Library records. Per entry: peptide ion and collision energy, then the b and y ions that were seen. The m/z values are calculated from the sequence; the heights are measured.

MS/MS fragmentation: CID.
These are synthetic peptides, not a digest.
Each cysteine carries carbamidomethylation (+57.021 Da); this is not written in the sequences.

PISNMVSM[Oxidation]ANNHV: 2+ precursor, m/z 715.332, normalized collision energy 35
> (255.145 3) = y2
> (298.176 4) = b3
> (369.188 3) = y3
> (394.671 6) = y7^2+
> (412.219 15) = b4
> (444.206 8) = y8^2+
> (483.231 19) = y4
> (509.726 6) = y9^2+
> (543.260 21) = b5
> (554.268 25) = y5
> (610.263 12) = y11^2+
> (642.328 54) = b6
> (656.792 38) = b12^2+
> (666.805 21) = y12^2+
> (701.304 17) = y6
> (729.360 4) = b7
> (788.336 100) = y7
> (876.395 6) = b8
> (887.404 60) = y8
> (947.432 6) = b9
> (1018.444 14) = y9
> (1061.475 8) = b10
> (1132.487 12) = y10
> (1175.518 3) = b11
> (1219.519 46) = y11
> (1332.604 1) = y12

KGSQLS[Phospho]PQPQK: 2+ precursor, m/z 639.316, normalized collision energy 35
> (257.653 2) = b5^2+
> (273.156 2) = b3
> (275.171 3) = y2
> (372.224 63) = y3
> (389.678 1) = b7^2+
> (401.214 5) = b4
> (500.283 13) = y4
> (502.234 6) = b9^2+
> (503.242 3) = y8^2+
> (514.298 8) = b5
> (546.758 8) = y9^2+
> (566.263 20) = b10^2+
> (575.269 20) = y10^2+
> (597.336 100) = y5
> (681.297 4) = b6
> (764.334 15) = y6
> (778.349 2) = b7
> (877.418 3) = y7
> (906.408 50) = b8
> (1003.461 5) = b9
> (1092.509 8) = y9
> (1131.519 8) = b10
> (1149.530 16) = y10

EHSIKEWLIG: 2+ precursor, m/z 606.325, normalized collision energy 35
> (189.123 9) = y2
> (267.109 10) = b2
> (298.164 2) = b5^2+
> (302.207 4) = y3
> (354.141 2) = b3
> (429.758 1) = y7^2+
> (455.725 3) = b7^2+
> (467.225 11) = b4
> (473.274 3) = y8^2+
> (488.287 11) = y4
> (512.267 32) = b8^2+
> (541.803 15) = y9^2+
> (568.809 100) = b9^2+
> (595.320 3) = b5
> (724.362 4) = b6
> (745.424 5) = y6
> (858.508 9) = y7
> (910.442 4) = b7
> (945.540 17) = y8
> (1023.526 13) = b8

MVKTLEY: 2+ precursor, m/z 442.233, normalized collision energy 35
> (182.081 37) = y1
> (231.116 28) = b2
> (311.124 4) = y2
> (351.696 6) = b6^2+
> (359.211 3) = b3
> (424.208 5) = y3
> (525.255 4) = y4
> (573.343 9) = b5
> (653.350 100) = y5
> (702.385 69) = b6
> (752.419 27) = y6

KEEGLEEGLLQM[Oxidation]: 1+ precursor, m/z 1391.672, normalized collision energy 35
> (557.293 3) = b5
> (577.301 1) = y5
> (686.336 13) = b6
> (706.344 3) = y6
> (815.378 25) = b7
> (835.387 3) = y7
> (872.400 6) = b8
> (948.471 1) = y8
> (985.484 45) = b9
> (1005.492 5) = y9
> (1098.568 82) = b10
> (1134.535 4) = y10
> (1226.626 100) = b11
> (1263.577 5) = y11